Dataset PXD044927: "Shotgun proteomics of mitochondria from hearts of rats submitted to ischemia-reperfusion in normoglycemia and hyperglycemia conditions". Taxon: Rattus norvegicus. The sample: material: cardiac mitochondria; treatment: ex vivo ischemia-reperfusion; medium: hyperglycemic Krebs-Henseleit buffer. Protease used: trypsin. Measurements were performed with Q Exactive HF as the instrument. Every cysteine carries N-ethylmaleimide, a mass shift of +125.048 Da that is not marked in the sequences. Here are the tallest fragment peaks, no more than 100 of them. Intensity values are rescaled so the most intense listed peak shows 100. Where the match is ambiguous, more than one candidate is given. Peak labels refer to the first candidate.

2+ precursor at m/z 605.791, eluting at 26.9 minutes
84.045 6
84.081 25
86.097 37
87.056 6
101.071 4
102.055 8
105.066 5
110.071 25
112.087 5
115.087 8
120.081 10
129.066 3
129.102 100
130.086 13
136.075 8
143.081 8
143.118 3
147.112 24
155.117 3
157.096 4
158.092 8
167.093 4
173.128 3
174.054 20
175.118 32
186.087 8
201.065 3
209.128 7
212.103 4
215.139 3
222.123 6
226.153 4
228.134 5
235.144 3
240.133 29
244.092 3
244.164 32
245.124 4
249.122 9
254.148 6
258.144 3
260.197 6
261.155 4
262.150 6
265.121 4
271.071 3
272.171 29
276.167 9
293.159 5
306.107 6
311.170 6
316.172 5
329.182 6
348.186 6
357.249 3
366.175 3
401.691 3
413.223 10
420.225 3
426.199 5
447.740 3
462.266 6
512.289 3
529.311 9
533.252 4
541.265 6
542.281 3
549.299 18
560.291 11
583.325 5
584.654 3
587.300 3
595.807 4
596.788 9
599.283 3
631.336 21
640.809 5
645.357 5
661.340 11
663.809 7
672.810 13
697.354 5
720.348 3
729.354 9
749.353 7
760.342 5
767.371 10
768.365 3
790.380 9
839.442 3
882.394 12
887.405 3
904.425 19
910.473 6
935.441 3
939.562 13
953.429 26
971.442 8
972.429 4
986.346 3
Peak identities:
- 84.045: immonium E-H2O
- 84.081: immonium K-NH3
- 86.097: immonium L/I
- 102.055: a1
- 112.087: immonium R-NH3
- 158.092: y1-NH3
- 175.118: y1
- 240.133: b2-H2O
- 245.124: y2-NH3
- 258.144: b2
- 262.150: y2
- 311.170: b3-H2O
- 329.182: b3
- 426.199: b4-H2O
- 462.266: y4
- 541.265: y9²⁺
- 549.299: y5
- 749.353: y6-H2O
- 767.371: y6
- 882.394: y7
- 953.429: y8
Peptide candidates:
  EKADW[+31.9898]SSLSR (0.90)
Modified residues: dioxidation on W5 | Calculated monoisotopic mass: 1209.5626 Da | Intensity explained: 28% | Backbone bonds with an ion: 8 of 9 | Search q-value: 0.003 | From protein: Cytochrome c oxidase subunit 4 isoform 1, mitochondrial (Cox4i1, P10888) | Residues: 66-75 | Taxon: Rattus norvegicus